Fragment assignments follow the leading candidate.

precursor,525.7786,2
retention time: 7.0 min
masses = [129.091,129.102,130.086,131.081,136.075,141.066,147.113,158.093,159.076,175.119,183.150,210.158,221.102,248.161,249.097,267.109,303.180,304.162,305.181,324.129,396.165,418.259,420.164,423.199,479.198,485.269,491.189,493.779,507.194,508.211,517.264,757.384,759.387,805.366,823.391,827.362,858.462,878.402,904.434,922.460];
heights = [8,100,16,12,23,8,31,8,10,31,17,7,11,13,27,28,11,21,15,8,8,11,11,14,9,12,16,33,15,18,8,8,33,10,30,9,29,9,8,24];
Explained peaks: 147.113 y1 | 248.161 y2 | 305.181 y3 | 418.259 y4 | 823.391 y7 | 922.460 y8 | 904.434 b8 | 129.102 y1-H2O | 130.086 y1-NH3 | 759.387 y7-CH4SO | 805.366 y7-H2O | 858.462 y8-CH4SO | 210.158 b2-H2O | 493.779 parent-CH4SO 2+ | 517.264 parent-NH3 2+
Candidate peptides:
* KVEM[+15.9949]ELGTK (firm, 99%)
Mods: oxidation on M4 | Elemental formula: C44H79N11O16S | Calculated mass: 1049.5427 Da | Explained intensity: 51% | Cleavages seen: 6 of 8 | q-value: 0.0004 | Precursor neutral mass: 1049.543 Da

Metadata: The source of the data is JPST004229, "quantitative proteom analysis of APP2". Source species: Arabidopsis thaliana. The protease here was trypsin. Peptides were fragmented with HCD and the spectra were recorded on Orbitrap Exploris 480.